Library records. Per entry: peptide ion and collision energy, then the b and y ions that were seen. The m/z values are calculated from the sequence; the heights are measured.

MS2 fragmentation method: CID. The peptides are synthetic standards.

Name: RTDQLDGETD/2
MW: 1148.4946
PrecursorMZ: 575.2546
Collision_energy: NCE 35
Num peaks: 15
235.092 29 y2
364.135 1 y3
373.183 2 b3
421.157 4 y4
458.212 10 b8++
501.242 16 b4
508.736 100 b9++
536.183 17 y5
614.326 21 b5
649.268 7 y6
729.353 23 b6
777.326 2 y7
786.374 4 b7
915.417 84 b8
1016.464 5 b9

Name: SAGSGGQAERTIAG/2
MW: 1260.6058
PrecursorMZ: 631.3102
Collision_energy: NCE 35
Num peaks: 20
360.151 1 b5
361.208 1 y4
451.738 2 y9++
501.734 24 b11++
517.309 8 y5
523.765 2 y11++
552.276 10 y12++
558.276 100 b12++
587.794 3 y13++
593.794 64 b13++
616.269 2 b8
646.352 6 y6
717.389 8 y7
745.311 5 b9
845.448 2 y8
901.412 8 b10
902.469 5 y9
959.490 5 y10
1002.460 9 b11
1115.544 7 b12

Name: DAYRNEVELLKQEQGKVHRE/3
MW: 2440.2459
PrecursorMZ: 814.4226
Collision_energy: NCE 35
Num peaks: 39
304.162 17 y2
424.698 6 b7++
441.220 31 y3
489.220 6 b8++
506.236 6 b4
540.289 36 y4
545.762 6 b9++
555.786 11 y9++
602.304 3 b10++
620.279 31 b5
666.351 6 b11++
668.384 22 y5
676.376 11 y11++
725.405 58 y6
730.381 36 b12++
732.918 39 y12++
749.321 28 b6
794.902 25 b13++
797.439 17 y13++
846.973 14 y14++
848.390 100 b7
853.464 58 y7
858.931 6 b14++
887.442 8 b15++
911.495 8 y15++
951.489 19 b16++
968.516 17 y16++
977.432 64 b8
982.506 72 y8
1001.024 28 b17++
1069.553 67 b18++
1090.516 50 b9
1110.565 78 y9
1147.604 6 b19++
1203.600 92 b10
1238.660 17 y10
1331.695 39 b11
1351.744 3 y11
1588.797 3 b13

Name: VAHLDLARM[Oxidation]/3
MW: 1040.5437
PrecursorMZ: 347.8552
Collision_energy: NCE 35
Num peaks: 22
166.053 5 y1
171.113 2 b2
197.099 6 y3++
211.132 2 b4++
253.641 12 y4++
268.645 29 b5++
308.172 7 b3
311.155 32 y5++
322.154 28 y2
325.187 12 b6++
360.706 3 b7++
367.697 3 y6++
393.191 53 y3
421.256 2 b4
436.226 12 y7++
438.756 17 b8++
471.745 100 y8++
506.276 15 y4
536.283 20 b5
621.302 6 y5
649.367 6 b6
734.387 2 y6

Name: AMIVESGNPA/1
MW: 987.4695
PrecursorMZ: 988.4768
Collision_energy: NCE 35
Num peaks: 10
415.237 2 b4
445.204 4 y5
544.280 7 b5
574.247 11 y6
631.312 7 b6
673.315 8 y7
688.333 9 b7
786.399 7 y8
802.376 100 b8
899.429 9 b9

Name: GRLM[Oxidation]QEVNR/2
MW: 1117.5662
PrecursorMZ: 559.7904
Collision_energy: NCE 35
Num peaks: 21
175.119 25 y1
214.130 16 b2
237.628 3 b4++
289.162 16 y2
327.214 6 b3
366.179 4 b6++
388.230 100 y3
396.687 3 y6++
415.713 3 b7++
453.229 14 y7++
472.735 1 b8++
474.249 12 b4
517.273 17 y4
531.280 4 y8++
602.308 8 b5
645.331 30 y5
731.350 67 b6
792.367 12 y6
830.419 34 b7
905.451 20 y7
944.462 33 b8

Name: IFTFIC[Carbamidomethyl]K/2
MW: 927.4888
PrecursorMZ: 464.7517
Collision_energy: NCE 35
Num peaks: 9
261.160 33 b2
307.143 2 y2
334.675 3 y5++
362.207 6 b3
420.228 4 y3
567.296 10 y4
668.344 100 y5
782.391 1 b6
815.412 8 y6

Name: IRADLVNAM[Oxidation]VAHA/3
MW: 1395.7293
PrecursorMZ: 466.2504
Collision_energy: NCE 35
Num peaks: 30
199.113 3 y4++
227.114 21 y2
228.632 2 b4++
270.192 4 b2
272.631 10 y5++
285.174 3 b5++
298.151 27 y3
308.150 23 y6++
334.708 62 b6++
341.230 2 b3
365.171 100 y7++
391.730 42 b7++
397.219 40 y4
414.705 12 y8++
427.248 55 b8++
456.257 8 b4
500.766 30 b9++
528.761 3 y10++
544.255 54 y5
550.300 32 b10++
564.279 3 y11++
569.341 65 b5
585.819 41 b11++
615.292 44 y6
642.330 6 y12++
654.348 31 b12++
668.409 71 b6
729.335 92 y7
782.452 15 b7
853.489 3 b8

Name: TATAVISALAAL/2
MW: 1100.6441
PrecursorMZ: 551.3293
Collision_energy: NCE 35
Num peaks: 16
203.139 9 y2
274.176 12 y3
345.177 4 b4
387.260 10 y4
444.245 64 b5
458.297 12 y5
545.329 4 y6
557.329 24 b6
644.361 7 b7
658.413 100 y7
715.398 7 b8
757.482 5 y8
828.519 23 y9
899.520 29 b10
929.567 1 y10
970.557 29 b11

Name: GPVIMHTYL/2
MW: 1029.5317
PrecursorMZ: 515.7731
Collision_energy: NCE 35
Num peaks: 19
155.081 8 b2
254.150 30 b3
295.165 9 y2
332.660 2 y5++
367.234 17 b4
368.694 7 b7++
389.202 2 y6++
396.213 8 y3
438.736 11 y7++
450.226 70 b8++
487.262 100 y8++
498.274 48 b5
533.272 18 y4
635.333 18 b6
664.312 68 y5
736.381 13 b7
777.396 88 y6
876.465 22 y7
899.444 76 b8

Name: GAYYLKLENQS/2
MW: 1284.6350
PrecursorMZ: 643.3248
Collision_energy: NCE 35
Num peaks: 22
234.108 1 y2
292.129 8 b3
348.151 19 y3
348.689 3 b6++
359.690 1 y6++
405.231 3 b7++
455.193 9 b4
469.753 3 b8++
477.194 4 y4
497.764 3 y8++
526.774 12 b9++
568.277 34 b5
579.295 9 y9++
590.278 100 y5
614.814 67 y10++
696.372 5 b6
718.373 27 y6
809.456 10 b7
831.457 16 y7
938.498 60 b8
994.520 9 y8
1052.541 14 b9

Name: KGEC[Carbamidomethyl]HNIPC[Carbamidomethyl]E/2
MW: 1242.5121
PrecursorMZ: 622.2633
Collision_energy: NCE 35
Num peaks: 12
308.091 7 y2
405.144 77 y3
468.721 2 b8++
518.228 3 y4
548.737 12 b9++
558.216 1 y9++
612.256 3 b5
726.299 3 b6
769.330 1 y6
839.383 100 b7
936.436 2 b8
1115.424 2 y9

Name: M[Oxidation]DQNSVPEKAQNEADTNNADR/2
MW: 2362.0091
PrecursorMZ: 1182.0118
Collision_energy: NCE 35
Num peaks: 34
391.128 3 b3
475.226 2 y4
505.171 3 b4
589.269 2 y5
592.203 1 b5
690.317 46 y6
691.272 4 b6
788.324 3 b7
805.344 5 y7
836.880 8 y15++
837.357 2 b15++
876.381 11 y8
886.414 3 y16++
917.367 2 b8
944.903 2 b17++
986.951 5 y18++
1001.924 1 b18++
1005.423 2 y9
1050.981 34 y19++
1116.499 3 b10
1119.466 6 y10
1244.558 5 b11
1247.525 7 y11
1318.562 24 y12
1358.600 4 b12
1446.657 17 y13
1487.643 5 b13
1558.680 1 b14
1672.752 100 y15
1673.707 33 b15
1771.821 8 y16
1774.755 2 b16
1858.853 4 y17
1972.896 2 y18

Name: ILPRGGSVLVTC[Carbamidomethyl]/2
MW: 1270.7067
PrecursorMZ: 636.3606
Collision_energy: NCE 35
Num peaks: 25
179.048 2 y1
227.175 5 b2
280.096 41 y2
324.228 3 b3
379.165 14 y3
390.740 2 b8++
447.282 3 b9++
480.329 2 b4
492.249 10 y4
496.816 12 b10++
523.277 84 y10++
537.351 5 b5
547.340 30 b11++
579.819 8 y11++
591.317 15 y5
594.372 8 b6
678.349 6 y6
681.404 4 b7
735.371 3 y7
780.473 21 b8
792.392 3 y8
893.557 30 b9
992.625 100 b10
1045.546 24 y10
1093.673 27 b11